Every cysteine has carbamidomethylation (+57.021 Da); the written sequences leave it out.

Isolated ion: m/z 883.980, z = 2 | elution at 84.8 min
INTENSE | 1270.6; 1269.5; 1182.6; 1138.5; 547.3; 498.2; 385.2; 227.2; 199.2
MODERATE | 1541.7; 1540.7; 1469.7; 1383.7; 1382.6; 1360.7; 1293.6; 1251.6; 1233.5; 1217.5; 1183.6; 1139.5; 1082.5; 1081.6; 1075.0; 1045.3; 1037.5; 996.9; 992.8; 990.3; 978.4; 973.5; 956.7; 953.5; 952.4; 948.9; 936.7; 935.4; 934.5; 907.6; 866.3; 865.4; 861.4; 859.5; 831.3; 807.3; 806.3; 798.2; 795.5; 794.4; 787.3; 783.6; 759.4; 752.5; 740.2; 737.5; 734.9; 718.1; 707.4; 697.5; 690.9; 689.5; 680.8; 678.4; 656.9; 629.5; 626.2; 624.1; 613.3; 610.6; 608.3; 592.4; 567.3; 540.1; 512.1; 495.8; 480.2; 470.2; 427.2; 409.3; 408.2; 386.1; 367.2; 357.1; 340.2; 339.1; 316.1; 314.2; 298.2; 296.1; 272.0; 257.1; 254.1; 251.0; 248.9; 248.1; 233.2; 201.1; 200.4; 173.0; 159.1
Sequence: ILASLSTFQQMWITK (0.99)
Formula: C82H131N19O22S | Calculated monoisotopic mass: 1765.9437 Da | Explained intensity: 41% | Bond coverage: 11 of 14 | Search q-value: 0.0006
Assigned peaks: 248.1 [y2]; 547.3 [y4]; 678.4 [y5]; 806.3 [y6]; 934.5 [y7]; 1081.6 [y8]; 1182.6 [y9]; 1269.5 [y10]; 1382.6 [y11]; 1469.7 [y12]; 1540.7 [y13]; 227.2 [b2]; 298.2 [b3]; 385.2 [b4]; 498.2 [b5]; 367.2 [b4-H2O]; 480.2 [b5-H2O]; 567.3 [b6-H2O]; 199.2 [a2]; 470.2 [a5]; 159.1 [immonium W]; 386.1 [b4+i]; 807.3 [y6+i]; 1082.5 [y8+i]; 1183.6 [y9+i]; 1270.6 [y10+i]; 1383.7 [y11+i]; 1541.7 [y13+i]

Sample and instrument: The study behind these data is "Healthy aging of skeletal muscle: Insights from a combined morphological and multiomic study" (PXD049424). Taxonomy: Homo sapiens. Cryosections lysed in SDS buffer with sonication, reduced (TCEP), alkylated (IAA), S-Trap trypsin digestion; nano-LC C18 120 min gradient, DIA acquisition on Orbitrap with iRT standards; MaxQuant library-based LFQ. Sample conditions: material: skeletal muscle biopsy; clinical group: healthy (no neuromuscular disorder); extract: whole tissue protein lysate, tryptic digest. The peptides result from digestion with trypsin. How were the spectra acquired? On Orbitrap Fusion Lumos, using HCD. The fragment scans are low resolution (about ±0.5 m/z).